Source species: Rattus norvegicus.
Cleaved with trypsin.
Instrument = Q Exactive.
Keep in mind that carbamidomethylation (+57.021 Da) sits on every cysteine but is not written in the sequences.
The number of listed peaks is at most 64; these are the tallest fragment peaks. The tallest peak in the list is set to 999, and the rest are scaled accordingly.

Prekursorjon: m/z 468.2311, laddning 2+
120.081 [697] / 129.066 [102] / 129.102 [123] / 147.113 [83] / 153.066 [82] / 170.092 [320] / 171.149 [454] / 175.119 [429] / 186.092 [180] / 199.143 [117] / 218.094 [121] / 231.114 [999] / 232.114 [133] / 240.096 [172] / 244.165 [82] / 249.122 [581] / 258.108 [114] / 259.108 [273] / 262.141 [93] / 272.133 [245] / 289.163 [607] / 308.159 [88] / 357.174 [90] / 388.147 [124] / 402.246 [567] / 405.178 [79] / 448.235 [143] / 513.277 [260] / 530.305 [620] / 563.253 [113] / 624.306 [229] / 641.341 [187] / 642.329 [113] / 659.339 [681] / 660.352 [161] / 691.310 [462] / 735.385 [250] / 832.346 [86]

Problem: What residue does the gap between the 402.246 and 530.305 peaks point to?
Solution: A residue mass of 128.059, that of glutamine (Q), matches the observed gap of 128.059.

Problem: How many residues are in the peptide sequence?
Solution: The peptide is 7 residues long.

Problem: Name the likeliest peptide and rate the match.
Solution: EFEQINR, confident

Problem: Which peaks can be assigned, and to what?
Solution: imm F at 120.081, y1 at 175.119, EQ-H2O internal at 240.096, a2 at 249.122, EQ internal at 258.108, b2-H2O at 259.108, y2-NH3 at 272.133, y2 at 289.163, b3-H2O at 388.147, y3 at 402.246, FEQ internal at 405.178, y4-NH3 at 513.277, y4 at 530.305, y5-H2O at 641.341

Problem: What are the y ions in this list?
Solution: y1, y2, y3 and y4.

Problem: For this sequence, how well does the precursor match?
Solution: Theoretical m/z 468.2327; mass error -3.4 ppm.

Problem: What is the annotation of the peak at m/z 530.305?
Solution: Ion y4 is the peak at m/z 530.305: the last 4 residues (QINR), charge 1+.